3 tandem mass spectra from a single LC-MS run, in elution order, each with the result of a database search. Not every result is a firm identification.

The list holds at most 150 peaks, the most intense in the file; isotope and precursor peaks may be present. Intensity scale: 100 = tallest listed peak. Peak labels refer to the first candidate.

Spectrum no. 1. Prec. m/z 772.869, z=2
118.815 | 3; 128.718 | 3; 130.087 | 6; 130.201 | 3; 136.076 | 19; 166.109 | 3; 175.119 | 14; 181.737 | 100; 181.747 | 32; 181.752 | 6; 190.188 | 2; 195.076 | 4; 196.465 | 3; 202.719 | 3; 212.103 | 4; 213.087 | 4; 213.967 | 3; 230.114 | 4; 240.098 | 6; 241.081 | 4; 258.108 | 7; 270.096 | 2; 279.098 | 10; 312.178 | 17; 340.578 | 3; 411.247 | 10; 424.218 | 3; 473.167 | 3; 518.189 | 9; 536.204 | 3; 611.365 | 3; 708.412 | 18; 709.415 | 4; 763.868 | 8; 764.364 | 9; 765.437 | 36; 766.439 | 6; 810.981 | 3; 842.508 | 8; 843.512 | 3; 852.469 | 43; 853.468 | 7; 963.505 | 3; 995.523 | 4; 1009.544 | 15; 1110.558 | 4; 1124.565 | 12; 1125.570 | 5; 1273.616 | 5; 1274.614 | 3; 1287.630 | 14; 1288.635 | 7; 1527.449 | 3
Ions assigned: -
Call: unidentified

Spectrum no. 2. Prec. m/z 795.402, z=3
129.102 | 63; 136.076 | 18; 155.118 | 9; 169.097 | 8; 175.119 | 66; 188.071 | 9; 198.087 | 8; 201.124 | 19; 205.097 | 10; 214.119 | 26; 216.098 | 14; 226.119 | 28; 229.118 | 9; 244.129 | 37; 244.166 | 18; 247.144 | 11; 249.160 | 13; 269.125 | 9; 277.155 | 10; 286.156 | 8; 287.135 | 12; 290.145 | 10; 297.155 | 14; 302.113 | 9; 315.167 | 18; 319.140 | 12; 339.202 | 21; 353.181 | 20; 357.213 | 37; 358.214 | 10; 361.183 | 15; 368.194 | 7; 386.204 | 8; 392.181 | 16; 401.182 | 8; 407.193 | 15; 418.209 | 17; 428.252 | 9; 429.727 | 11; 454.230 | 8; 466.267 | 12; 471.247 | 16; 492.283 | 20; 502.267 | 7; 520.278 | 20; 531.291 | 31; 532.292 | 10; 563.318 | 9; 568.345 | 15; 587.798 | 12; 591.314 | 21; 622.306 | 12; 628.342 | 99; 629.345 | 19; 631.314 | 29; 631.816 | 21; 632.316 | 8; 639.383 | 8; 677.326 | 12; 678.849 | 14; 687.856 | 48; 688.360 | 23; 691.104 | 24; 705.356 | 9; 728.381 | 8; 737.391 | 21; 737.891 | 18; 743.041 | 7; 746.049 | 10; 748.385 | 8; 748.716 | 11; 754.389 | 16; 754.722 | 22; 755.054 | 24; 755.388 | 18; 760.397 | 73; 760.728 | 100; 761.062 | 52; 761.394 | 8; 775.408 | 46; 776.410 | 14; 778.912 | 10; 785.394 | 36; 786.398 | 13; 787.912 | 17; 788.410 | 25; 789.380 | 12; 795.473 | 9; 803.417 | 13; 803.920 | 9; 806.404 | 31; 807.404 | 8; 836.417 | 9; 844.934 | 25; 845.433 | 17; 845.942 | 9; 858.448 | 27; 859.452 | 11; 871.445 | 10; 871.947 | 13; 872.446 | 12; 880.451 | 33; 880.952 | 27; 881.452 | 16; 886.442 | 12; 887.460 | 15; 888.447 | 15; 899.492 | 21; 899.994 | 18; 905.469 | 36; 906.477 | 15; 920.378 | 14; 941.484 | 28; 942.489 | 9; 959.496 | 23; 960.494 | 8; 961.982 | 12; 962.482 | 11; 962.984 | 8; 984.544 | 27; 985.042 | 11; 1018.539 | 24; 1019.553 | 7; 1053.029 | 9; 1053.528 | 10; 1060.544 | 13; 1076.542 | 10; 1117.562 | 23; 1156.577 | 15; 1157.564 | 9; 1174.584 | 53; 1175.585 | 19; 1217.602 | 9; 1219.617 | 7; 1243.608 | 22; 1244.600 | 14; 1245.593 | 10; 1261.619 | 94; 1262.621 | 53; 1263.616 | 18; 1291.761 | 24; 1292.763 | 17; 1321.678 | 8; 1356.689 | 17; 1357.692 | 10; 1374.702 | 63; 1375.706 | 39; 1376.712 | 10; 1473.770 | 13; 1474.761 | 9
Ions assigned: -
Call: unassigned

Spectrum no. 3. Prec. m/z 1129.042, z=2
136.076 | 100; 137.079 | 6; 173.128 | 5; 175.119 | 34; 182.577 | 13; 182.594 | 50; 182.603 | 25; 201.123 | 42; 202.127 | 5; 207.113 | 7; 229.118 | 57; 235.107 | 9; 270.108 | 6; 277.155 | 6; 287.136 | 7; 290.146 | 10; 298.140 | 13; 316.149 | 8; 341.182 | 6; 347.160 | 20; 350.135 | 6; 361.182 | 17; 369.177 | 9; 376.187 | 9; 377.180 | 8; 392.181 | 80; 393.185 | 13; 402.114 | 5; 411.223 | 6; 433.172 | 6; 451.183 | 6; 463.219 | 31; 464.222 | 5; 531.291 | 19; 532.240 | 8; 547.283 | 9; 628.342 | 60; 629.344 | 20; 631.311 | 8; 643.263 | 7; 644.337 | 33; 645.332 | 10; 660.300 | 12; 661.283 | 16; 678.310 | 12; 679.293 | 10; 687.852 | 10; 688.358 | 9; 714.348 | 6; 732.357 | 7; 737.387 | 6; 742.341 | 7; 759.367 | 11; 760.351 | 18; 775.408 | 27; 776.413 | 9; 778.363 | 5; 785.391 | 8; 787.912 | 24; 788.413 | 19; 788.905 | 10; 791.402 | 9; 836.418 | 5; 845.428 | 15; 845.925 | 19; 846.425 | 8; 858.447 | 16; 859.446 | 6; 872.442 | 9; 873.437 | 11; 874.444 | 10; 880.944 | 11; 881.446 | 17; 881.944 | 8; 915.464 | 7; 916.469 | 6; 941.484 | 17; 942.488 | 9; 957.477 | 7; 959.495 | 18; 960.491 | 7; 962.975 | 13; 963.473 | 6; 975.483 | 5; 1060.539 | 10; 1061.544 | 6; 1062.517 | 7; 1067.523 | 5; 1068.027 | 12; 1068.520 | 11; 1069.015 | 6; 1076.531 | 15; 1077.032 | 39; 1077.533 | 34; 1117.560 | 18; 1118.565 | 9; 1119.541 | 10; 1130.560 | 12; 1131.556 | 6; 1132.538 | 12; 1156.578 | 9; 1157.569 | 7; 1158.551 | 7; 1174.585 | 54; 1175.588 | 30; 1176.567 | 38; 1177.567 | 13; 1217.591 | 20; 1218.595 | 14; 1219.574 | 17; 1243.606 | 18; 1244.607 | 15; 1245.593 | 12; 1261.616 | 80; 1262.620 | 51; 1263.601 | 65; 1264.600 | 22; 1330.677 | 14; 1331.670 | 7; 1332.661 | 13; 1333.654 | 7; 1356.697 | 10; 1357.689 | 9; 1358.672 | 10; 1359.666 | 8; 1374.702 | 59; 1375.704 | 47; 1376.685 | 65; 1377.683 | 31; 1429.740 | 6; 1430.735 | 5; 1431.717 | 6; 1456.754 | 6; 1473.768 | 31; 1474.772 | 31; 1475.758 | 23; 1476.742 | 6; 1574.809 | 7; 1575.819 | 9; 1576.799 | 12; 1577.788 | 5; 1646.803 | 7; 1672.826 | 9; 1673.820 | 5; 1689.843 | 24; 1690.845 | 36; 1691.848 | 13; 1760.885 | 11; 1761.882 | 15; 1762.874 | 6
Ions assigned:
175.119 y1 +R
290.146 y2 +D
361.182 y3 +A
531.291 y5 +GI
628.342 y6 +P
791.402 y7 +Y
229.118 b2 +DL
392.181 b3 +Y
1062.517 y20-18(2+)
201.123 a2
136.076 Imm-Y
137.079 Imm-Y isotope
202.127 a2 isotope
393.185 b3 isotope
629.344 y6 isotope
Call: DLYNN(deam)IVLSGGSTMYPGIADR
Reliability: very low
Not ruled out: DLYN(deam)NIVLSGGSTMYPGIADR (very low)

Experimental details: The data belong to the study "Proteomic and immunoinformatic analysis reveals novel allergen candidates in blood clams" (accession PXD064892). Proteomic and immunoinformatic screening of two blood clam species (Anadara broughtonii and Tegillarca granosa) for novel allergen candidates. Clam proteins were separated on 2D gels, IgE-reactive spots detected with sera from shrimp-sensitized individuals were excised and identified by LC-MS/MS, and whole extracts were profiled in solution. Cleaved with trypsin. Note that the instrument was Orbitrap Exploris 240.